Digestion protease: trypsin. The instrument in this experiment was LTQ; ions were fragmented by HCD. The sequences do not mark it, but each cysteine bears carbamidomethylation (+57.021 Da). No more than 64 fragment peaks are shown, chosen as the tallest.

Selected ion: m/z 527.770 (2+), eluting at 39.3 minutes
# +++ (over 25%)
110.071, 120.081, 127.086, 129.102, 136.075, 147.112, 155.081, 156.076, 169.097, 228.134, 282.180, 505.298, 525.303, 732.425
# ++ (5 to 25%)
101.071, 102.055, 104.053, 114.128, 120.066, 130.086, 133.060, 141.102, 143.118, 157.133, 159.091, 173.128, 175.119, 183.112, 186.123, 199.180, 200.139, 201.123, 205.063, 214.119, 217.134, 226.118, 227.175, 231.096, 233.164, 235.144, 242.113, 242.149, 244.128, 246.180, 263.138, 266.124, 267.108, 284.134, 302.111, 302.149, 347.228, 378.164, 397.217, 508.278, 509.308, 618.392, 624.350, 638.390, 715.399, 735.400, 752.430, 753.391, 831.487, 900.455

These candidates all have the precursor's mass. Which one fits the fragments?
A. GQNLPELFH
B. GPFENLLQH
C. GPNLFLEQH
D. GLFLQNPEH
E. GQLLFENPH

Answer: B

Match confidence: near certain
Peak identities: 156.076 y1, 284.134 y2, 397.217 y3, 624.350 y5, 753.391 y6, 900.455 y7, 155.081 b2, 302.149 b3, 266.124 y2-H2O, 267.108 y2-NH3, 127.086 a2, 101.071 imm. Q, 102.055 imm. E, 110.071 imm. H, 120.081 imm. F